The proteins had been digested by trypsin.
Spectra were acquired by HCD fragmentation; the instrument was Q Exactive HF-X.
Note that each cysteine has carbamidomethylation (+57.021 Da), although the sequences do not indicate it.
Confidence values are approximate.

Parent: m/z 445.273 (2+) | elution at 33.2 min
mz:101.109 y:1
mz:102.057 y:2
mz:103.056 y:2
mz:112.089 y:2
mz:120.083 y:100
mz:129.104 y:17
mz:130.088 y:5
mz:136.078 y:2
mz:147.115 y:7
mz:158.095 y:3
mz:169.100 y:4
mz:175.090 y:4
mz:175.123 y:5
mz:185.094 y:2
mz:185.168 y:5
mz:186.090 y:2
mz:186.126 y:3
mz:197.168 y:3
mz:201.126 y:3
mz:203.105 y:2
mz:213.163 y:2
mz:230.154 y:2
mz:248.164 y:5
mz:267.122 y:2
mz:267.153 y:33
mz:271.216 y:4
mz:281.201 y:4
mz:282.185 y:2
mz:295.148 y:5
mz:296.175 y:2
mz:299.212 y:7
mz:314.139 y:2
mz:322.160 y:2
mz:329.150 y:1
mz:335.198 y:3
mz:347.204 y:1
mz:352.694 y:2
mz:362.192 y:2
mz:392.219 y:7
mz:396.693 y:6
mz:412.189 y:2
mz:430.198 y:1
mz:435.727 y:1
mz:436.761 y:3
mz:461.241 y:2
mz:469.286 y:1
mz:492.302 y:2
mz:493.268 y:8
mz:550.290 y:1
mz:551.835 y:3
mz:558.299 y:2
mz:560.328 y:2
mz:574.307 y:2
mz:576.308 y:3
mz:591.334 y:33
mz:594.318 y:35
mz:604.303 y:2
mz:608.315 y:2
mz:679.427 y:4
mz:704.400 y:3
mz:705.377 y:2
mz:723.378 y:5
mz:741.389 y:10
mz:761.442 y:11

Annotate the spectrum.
[(175.123, "y1 +R"), (591.334, "y5"), (761.442, "y7 +GI"), (186.126, "b2 +KG"), (299.212, "b3 +I"), (158.095, "y1-NH3"), (574.307, "y5-NH3"), (169.100, "b2-NH3"), (281.201, "b3-H2O"), (282.185, "b3-NH3"), (101.109, "a1"), (271.216, "a3"), (436.761, "parent-NH3^2+"), (112.089, "imm(R-NH3)"), (120.083, "imm(F)")]

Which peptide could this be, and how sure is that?
  KGIPFTAR 0.95
Looks chimeric with: FFTTGSTK (2+), giving y1 147.115, y2 248.164, b2 295.148, y3 335.198, y4 392.219, y5 493.268, y6 594.318, y7 741.389